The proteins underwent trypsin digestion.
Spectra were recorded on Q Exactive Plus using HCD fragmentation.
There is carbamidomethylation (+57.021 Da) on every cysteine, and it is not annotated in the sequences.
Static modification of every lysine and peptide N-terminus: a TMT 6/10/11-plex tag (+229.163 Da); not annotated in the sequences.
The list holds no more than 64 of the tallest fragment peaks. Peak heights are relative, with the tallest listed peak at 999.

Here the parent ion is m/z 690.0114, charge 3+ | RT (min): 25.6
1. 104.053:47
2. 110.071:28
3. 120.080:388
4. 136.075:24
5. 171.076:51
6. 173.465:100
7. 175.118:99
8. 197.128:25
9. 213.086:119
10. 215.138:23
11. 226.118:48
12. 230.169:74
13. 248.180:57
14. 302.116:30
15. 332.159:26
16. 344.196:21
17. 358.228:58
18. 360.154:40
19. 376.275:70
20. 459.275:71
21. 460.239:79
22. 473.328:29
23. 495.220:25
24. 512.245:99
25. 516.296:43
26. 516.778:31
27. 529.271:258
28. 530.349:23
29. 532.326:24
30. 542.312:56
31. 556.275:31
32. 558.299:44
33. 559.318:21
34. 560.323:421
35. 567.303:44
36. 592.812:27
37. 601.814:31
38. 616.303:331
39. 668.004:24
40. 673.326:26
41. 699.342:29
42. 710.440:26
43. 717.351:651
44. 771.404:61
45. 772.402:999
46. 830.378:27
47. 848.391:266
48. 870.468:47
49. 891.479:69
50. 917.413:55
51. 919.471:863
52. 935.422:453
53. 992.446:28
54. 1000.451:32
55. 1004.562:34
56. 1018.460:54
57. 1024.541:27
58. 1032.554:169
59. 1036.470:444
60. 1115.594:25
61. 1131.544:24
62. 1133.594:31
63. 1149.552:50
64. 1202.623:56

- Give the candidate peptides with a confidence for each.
  QTTPDFLTSMTSPQER
P(correct): 0.99

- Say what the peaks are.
  175.118 y1 | 529.271 y4 | 616.303 y5 | 717.351 y6 | 848.391 y7 | 935.422 y8 | 1036.470 y9 | 1149.552 y10 | 358.228 b1 | 459.275 b2 | 560.323 b3 | 772.402 b5 | 919.471 b6 | 1032.554 b7 | 1133.594 b8 | 512.245 y4-NH3 | 699.342 y6-H2O | 830.378 y7-H2O | 917.413 y8-H2O | 1018.460 y9-H2O | 1131.544 y10-H2O | 542.312 b3-H2O | 1115.594 b8-H2O | 1202.623 b9-H2O | 532.326 a3 | 891.479 a6 | 1004.562 a7 | 197.128 int LT-H2O | 213.086 int PD | 215.138 int LT | 226.118 int PQ | 360.154 int PDF | 104.053 Imm-M | 120.080 Imm-F | 230.169 whole tag

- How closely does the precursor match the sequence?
  -1.1 ppm, based on a calculated m/z of 690.0121.

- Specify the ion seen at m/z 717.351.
  Ion: y6. m/z: 717.351. Corresponds to the last 6 residues (TSPQER), charge 1+.

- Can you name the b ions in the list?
  b1, b2, b3, b5, b6, b7 and b8.

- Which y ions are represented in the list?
  y1, y4, y5, y6, y7, y8, y9 and y10.